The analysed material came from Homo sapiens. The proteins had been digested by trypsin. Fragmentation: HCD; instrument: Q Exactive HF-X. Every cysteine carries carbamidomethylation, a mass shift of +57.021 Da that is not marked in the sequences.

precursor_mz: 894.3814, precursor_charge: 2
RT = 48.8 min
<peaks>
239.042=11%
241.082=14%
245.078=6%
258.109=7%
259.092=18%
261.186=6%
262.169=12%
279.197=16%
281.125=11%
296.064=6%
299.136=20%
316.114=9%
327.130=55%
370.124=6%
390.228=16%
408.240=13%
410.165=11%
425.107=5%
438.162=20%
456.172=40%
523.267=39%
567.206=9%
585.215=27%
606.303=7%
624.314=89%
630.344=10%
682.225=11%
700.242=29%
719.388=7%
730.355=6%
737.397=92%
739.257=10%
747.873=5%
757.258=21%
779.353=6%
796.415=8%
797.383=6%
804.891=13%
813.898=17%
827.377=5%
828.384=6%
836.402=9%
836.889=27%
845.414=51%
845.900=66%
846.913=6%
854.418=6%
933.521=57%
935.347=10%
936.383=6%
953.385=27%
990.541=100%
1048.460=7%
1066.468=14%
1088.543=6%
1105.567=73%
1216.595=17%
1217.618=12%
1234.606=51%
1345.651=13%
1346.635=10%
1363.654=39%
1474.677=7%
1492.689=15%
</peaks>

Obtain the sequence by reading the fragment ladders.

Given a precursor m/z of 894.3814 and a charge of 2+, the neutral mass equals 1786.748 Da.

y ladder (C-terminus first), start = water + proton (19.018):
y ion 279.197: +260.179 = a gap, left open
y ion 408.240: +129.043 = E
y ion 523.267: +115.027 = D
y ion 624.314: +101.047 = T
y ion 737.397: +113.083 = L/I
y ion 933.521: +196.124 = possibly P + V (order not shown)
y ion 990.541: +57.020 = G
y ion 1105.567: +115.026 = D
y ion 1234.606: +129.039 = E
y ion 1363.654: +129.048 = E
y ion 1492.689: +129.035 = E
From the last y ion to the whole peptide (MH+): 295.07 = a gap, left open

b series, N-terminal end first, starting from the mass of a proton (1.007):
b ion 239.042: +238.035 = a gap, left open
b ion 296.064: +57.022 = G
b ion 425.107: +129.043 = E

Reading, N- to C-terminus: [238.035]GEEEDG[196.124]LTDE[260.179] (unresolved stretches are given as masses). Leu and Ile weigh the same, so both are written L.

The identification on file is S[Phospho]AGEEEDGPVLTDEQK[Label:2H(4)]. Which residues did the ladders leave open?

238.035: S[Phospho]A, 238.035 by calculation
196.124: PV, 196.121 by calculation
260.179: QK[Label:2H(4)], 260.179 by calculation
Total: 1786.745 Da calculated, 1786.748 Da from the precursor.

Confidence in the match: confident, 99%
Interpreted peaks: b2 at 239.04 | EE-H2O internal at 241.08 | ED internal at 245.08 | EQ internal at 258.11 | EE internal at 259.09 | y2-H2O at 261.19 | y2-NH3 at 262.17 | y2 at 279.20 | b3 at 296.06 | GEE internal at 316.11 | b4-H3PO4 at 327.13 | y3-H2O at 390.23 | y3 at 408.24 | b4 at 425.11 | b5-H3PO4 at 456.17 | y4 at 523.27 | b6-H3PO4 at 585.22 | y5-H2O at 606.30 | y5 at 624.31 | b7-H3PO4 at 700.24 | y6-H2O at 719.39 | y6 at 737.40 | b8-H3PO4 at 757.26 | y8 at 933.52 | b10-H3PO4 at 953.39 | y9 at 990.54 | b11-H3PO4 at 1066.47 | y10-NH3 at 1088.54 | y10 at 1105.57 | y11-H2O at 1216.60 | y11 at 1234.61 | y12-H2O at 1345.65 | y12-NH3 at 1346.64 | y12 at 1363.65 | y13-H2O at 1474.68 | y13 at 1492.69